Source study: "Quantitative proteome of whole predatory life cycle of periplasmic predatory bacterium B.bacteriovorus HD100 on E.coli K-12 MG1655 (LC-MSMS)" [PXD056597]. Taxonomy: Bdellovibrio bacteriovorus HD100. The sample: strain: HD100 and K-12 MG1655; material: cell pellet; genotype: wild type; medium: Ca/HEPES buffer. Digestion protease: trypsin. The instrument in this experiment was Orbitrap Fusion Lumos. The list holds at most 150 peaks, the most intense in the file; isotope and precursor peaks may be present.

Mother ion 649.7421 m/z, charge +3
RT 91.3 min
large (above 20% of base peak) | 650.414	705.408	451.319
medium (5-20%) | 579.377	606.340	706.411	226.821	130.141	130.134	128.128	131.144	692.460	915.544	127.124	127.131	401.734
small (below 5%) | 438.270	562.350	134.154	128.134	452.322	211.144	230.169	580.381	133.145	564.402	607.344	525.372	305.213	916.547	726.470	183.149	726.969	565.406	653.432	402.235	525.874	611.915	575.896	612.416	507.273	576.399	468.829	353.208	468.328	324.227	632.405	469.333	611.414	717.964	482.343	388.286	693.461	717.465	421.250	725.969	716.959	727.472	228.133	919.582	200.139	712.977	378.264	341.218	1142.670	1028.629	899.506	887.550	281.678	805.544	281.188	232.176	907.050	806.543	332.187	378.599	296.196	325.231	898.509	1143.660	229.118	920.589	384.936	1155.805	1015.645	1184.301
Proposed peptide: [TMTpro]-DSVVPLLNLIQK[TMTpro]
P(correct): 99%
Modifications: a TMTpro tag on the N-terminus and a TMTpro tag on K12 | Formula: C77[13C]14H157N17[15N]4O24 | Calculated mass: 1946.2061 Da | Precursor error: -0.9 ppm | Share of listed intensity explained: 51% | Bond coverage: 9 of 11 | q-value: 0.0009 | Source protein: STAS/SEC14 domain-containing protein (Bd0310, Q6MQZ1) | Organism: Bdellovibrio bacteriovorus | Precursor neutral mass: 1946.204 Da | Residues the ladder does not order: D1-S2, P5-L6
Ions assigned:
451.32 → y1
579.38 → y2
692.46 → y3
805.54 → y4
919.58 → y5
507.27 → b2
606.34 → b3
705.41 → b4
915.54 → b6
1028.63 → b7
1142.67 → b8
562.35 → y2-NH3
281.68 → y2-NH3^2
1015.65 → y6-NH3
887.55 → a6
183.15 → int. PL-CO
200.14 → int. LN-CO
211.14 → int. PL
228.13 → int. LN
296.20 → int. VVP
324.23 → int. PLL
341.22 → int. LLN
438.27 → int. PLLN
305.21 → intact tag
127.12 → reporter ion
127.13 → reporter ion
128.13 → reporter ion
128.13 → reporter ion
130.13 → reporter ion
130.14 → reporter ion
131.14 → reporter ion
133.15 → reporter ion
134.15 → reporter ion
325.23 → int. PLL M+1
452.32 → y1 M+1
580.38 → y2 M+1
607.34 → b3 M+1
693.46 → y3 M+1
706.41 → b4 M+1
806.54 → y4 M+1
916.55 → b6 M+1
920.59 → y5 M+1